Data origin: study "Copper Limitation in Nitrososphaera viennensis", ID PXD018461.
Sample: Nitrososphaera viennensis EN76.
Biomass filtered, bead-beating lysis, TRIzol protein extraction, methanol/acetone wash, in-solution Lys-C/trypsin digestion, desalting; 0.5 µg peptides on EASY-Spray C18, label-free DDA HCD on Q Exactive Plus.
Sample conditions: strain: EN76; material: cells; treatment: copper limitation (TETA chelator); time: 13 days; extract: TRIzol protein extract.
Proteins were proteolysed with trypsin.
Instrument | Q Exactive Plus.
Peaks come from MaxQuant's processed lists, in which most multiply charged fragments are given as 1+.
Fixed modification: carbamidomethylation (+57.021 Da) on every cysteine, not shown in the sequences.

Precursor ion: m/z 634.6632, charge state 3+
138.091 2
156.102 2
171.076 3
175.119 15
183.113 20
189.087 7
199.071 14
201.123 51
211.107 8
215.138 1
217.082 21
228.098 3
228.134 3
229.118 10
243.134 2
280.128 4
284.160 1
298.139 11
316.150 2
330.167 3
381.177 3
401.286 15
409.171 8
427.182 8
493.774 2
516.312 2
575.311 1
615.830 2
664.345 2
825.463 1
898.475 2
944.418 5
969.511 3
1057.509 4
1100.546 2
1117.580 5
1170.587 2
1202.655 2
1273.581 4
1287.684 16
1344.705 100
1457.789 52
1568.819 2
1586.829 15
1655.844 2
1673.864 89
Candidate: EVSELGGLMANREDILR, near certain
Molecular formula: C79H136N24O28S
Calculated mass: 1900.9677 Da
Error: +0.1 ppm
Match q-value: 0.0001
Species: Nitrososphaera viennensis
Observed mass: 1900.968 Da
Fragment assignments:
175.119  y1+
189.087  int SE-CO
199.071  int SE-H2O
201.123  a2+
211.107  b2-H2O+
215.138  int EL-CO
217.082  int SE
228.134  int LGG
229.118  b2+
243.134  int EL
298.139  b3-H2O+
316.150  b3+
330.167  int SEL
401.286  y3+
427.182  b4-H2O+
493.774  y8++
516.312  y4+
615.830  y10++
664.345  y12-NH3++
898.475  y7-NH3+
969.511  y8-NH3+
1100.546  y9-NH3+
1117.580  y9+
1287.684  y11+
1344.705  y12+
1457.789  y13+
1568.819  y14-H2O+
1586.829  y14+
1655.844  y15-H2O+
1673.864  y15+